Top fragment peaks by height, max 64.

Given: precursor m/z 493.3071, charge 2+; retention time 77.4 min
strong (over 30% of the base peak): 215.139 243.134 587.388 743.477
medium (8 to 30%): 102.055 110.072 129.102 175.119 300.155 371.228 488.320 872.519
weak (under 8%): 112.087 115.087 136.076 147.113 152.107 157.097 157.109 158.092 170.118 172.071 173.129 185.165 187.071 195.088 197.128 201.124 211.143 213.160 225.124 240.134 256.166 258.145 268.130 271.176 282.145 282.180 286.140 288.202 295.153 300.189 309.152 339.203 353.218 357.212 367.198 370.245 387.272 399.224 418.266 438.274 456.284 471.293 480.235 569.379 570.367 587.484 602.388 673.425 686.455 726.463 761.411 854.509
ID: LEGVVTVLR (prob. 99%)
Chemical formula: C44H80N12O13 | Monoisotopic mass: 984.5968 Da | Mass error: +2.9 ppm | Bond coverage: 8 of 8 | Protein match: Ion transport domain-containing protein (CHLRE_10g434600v5, A0A2K3DA34) | Protein positions: 1801-1809 | Measured neutral mass: 984.600 Da | Order not fixed by the main ion series: none
Annotated peaks:
y1	175.119
y2	288.202
y3	387.272
y4	488.320
y5	587.388
y6	686.455
y7	743.477
y8	872.519
b2	243.134
b3	300.155
b4	399.224
y1-H2O	157.109
y1-NH3	158.092
y2-NH3	271.176
y3-NH3	370.245
y4-NH3	471.293
y5-H2O	569.379
y8-H2O	854.509
b2-H2O	225.124
b3-H2O	282.145
a2	215.139
a4	371.228
internal GV-CO	129.102
internal GV	157.097
internal VT-CO	173.129
internal VL-CO	185.165
internal EG	187.071
internal VT	201.124
internal VL	213.160
internal GVV	256.166
internal EGV-H2O	268.130
internal EGV	286.140
internal GVVT	357.212
E immonium	102.055
R-NH3 immonium	112.087

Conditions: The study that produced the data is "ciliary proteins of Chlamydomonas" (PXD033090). Sampled organism(s): Chlamydomonas reinhardtii. Sample details: strain: 21gr (CC-1690, mt+); genotype: wild type; material: cilia. Proteolytic enzyme: trypsin. Precursors were fragmented using HCD; instrument: Q Exactive HF.